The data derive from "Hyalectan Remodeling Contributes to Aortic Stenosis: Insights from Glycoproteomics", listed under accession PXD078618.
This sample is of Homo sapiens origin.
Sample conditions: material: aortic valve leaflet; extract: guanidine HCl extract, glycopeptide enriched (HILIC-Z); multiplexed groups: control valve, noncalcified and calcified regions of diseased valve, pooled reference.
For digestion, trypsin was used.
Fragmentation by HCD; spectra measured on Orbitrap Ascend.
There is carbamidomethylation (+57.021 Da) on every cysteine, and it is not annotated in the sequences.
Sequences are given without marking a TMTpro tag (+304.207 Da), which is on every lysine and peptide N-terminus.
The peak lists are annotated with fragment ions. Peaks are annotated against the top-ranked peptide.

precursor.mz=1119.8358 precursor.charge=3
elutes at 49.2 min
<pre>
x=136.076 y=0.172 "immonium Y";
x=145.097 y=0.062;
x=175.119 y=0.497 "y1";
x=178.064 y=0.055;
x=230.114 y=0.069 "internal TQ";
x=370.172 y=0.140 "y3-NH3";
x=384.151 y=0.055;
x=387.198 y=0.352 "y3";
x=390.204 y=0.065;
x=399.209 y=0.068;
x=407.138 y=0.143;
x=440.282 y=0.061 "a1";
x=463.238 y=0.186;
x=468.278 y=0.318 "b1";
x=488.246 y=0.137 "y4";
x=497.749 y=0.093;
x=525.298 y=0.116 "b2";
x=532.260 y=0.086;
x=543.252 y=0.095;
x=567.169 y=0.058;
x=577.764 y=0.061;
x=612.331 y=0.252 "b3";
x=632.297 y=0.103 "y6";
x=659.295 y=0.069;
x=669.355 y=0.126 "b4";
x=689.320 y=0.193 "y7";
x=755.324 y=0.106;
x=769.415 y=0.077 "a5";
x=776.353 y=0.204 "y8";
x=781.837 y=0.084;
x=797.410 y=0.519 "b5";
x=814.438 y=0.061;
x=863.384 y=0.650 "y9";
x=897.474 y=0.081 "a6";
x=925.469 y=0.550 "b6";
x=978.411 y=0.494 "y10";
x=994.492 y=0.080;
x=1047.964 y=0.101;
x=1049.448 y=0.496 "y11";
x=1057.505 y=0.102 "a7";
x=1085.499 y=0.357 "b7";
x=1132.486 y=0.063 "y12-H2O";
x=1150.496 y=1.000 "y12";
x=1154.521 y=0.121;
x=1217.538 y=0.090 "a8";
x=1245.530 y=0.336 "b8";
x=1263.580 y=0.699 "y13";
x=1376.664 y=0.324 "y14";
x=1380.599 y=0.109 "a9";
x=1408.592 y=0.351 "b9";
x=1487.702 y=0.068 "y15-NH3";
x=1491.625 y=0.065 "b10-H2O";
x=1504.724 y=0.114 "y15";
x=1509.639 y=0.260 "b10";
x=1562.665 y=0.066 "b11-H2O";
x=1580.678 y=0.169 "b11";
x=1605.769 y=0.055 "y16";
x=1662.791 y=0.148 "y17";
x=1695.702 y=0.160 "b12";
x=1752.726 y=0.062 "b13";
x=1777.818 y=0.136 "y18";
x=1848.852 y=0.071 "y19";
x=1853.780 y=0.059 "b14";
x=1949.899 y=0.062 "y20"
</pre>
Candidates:
1. YGSGQQCCYTADGTQLLTADSSGGSTPDR (confidence 99%)
Error: +0.3 ppm | Matched intensity: 86% | Protein's organism: Homo sapiens | Residues the ladder does not order: G24-S25, P27-D28